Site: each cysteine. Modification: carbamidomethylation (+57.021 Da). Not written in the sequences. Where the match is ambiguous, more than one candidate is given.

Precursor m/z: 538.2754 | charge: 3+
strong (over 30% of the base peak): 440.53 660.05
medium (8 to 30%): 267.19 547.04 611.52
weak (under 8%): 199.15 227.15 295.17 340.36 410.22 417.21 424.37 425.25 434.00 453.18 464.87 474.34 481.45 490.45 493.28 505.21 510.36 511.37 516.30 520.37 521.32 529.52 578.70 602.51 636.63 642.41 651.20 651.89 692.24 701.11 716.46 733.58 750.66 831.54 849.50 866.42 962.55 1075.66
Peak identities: 866.42 is y7, 434.00 is y7^2+, 490.45 is y8^2+ +I, 547.04 is y9^2+ +L, 611.52 is y10^2+ +E, 660.05 is y11^2+ +P, 440.53 is y11^3+, 733.58 is y12^2+ +F, 295.17 is b2 +FF, 521.32 is b4 +PE, 849.50 is y7-NH3, 481.45 is y8-H2O^2+, 602.51 is y10-H2O^2+, 267.19 is a2
Call: FFPELIGEYERGR
Match confidence: 99%
Formula: C75H109N19O21 | Error: -0.1 ppm | Explained intensity: 81% | Backbone bonds with an ion: 6 of 12 | Precursor neutral mass: 1611.804 Da

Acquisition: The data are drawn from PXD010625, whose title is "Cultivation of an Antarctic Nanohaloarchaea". Conditions of this sample: run type: fraction series; organism: Candidatus Nanohaloarchaeum antarcticus with Halorubrum lacusprofundi (enrichment co-culture); material: cells (whole cell protein extract); extract: SDS-PAGE gel slice, in-gel trypsin digest; fraction: gel slice 95-175 kDa. Proteins were proteolysed with trypsin. MS used: Orbitrap Fusion Lumos. Fragment m/z values are accurate only to about 0.5.